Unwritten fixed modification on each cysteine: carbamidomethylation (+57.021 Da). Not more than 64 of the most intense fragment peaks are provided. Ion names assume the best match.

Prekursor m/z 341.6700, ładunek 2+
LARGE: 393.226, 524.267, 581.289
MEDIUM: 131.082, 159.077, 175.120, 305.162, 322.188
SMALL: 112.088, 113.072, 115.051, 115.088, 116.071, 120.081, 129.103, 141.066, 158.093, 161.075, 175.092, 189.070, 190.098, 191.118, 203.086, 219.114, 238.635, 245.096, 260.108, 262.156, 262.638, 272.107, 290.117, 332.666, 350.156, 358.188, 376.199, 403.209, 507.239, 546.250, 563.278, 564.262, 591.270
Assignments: 112.088 imm(R-NH3), 120.081 imm(F), 131.082 a2, 141.066 b2-H2O, 158.093 y1-NH3, 159.077 b2, 161.075 int(GM-CO), 175.092 int(MA-CO), 175.120 y1, 189.070 int(GM), 191.118 int(AF-CO), 203.086 int(MA), 219.114 int(AF), 260.108 int(GMA), 262.638 y4²⁺, 272.107 b3-H2O, 290.117 b3, 305.162 y2-NH3, 322.188 y2, 332.666 precursor-H2O²⁺, 350.156 int(MAF), 376.199 y3-NH3, 393.226 y3, 507.239 y4-NH3, 524.267 y4, 564.262 y5-NH3, 581.289 y5
Matches:
1. TGMAFR (prob. 99%)
Formula: C29H47N9O8S
Theoretical neutral mass: 681.3268 Da
Precursor error: -2.0 ppm
Bonds covered: 5 of 5
Residues whose order the peaks leave open: none

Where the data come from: Sample from Homo sapiens. The peptide ions were fragmented by HCD.